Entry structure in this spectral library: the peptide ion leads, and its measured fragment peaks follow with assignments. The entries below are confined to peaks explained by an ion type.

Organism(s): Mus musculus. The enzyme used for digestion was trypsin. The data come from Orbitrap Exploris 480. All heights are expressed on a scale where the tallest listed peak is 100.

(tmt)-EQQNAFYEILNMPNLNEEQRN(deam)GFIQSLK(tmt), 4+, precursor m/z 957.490
120.081[34] "imm. F"
136.076[41] "imm. Y"
212.103[12] "int. PN"
230.170[14] "tag ion"
293.113[16] "int. YE"
376.276[16] "y1"
489.360[7] "y2"
576.393[13] "y3"
615.331[11] "b3"
704.452[9] "y4"
729.373[38] "b4"
800.410[100] "b5"
919.483[9] "a6"
947.479[91] "b6"
1021.625[42] "y7"
1110.541[30] "b7"
1136.651[8] "y8"
1239.585[66] "b8"
1352.668[10] "b9"
1549.852[10] "y11"
1660.885[8] "y12-H2O"
1678.892[66] "y12"
Probability: 95%

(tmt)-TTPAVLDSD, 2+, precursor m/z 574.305
134.045[7] "y1"
203.066[14] "y2-H2O"
221.076[14] "y2"
229.119[6] "int. LD"
230.170[28] "tag ion"
303.222[3] "a1"
318.093[14] "y3-H2O"
331.218[11] "b1"
404.270[5] "a2"
414.253[4] "b2-H2O"
432.265[30] "b2"
572.360[28] "a4"
600.355[100] "b4"
671.429[30] "a5"
699.423[51] "b5"
812.506[4] "b6"
927.529[5] "b7"
Probability: 99%

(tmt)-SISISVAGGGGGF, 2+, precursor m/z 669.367
120.081[37] "imm. F"
166.086[42] "y1"
223.108[36] "y2"
230.172[28] "tag ion"
280.130[13] "y3"
317.204[13] "b1"
430.288[25] "b2"
499.307[15] "b3-H2O"
517.319[62] "b3"
630.408[20] "b4"
699.430[64] "b5-H2O"
717.437[100] "b5"
798.488[19] "b6-H2O"
816.507[35] "b6"
Probability: 99%

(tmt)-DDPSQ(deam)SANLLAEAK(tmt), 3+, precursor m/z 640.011
159.077[7] "int. SA"
186.088[7] "int. AN"
230.170[20] "tag ion"
273.120[7] "int. SAN"
345.196[6] "b1"
376.276[41] "y1"
447.312[58] "y2"
460.224[58] "b2"
557.277[12] "b3"
558.347[6] "y3-H2O"
576.355[54] "y3"
626.296[30] "b4-H2O"
644.309[28] "b4"
647.393[100] "y4"
745.358[7] "a5"
755.342[23] "b5-H2O"
760.477[36] "y5"
773.352[50] "b5"
842.367[80] "b6-H2O"
860.382[30] "b6"
903.428[6] "a7"
913.410[28] "b7-H2O"
931.420[35] "b7"
1017.471[12] "a8"
1027.454[6] "b8-H2O"
1045.465[96] "b8"
1158.547[43] "b9"
Probability: 99%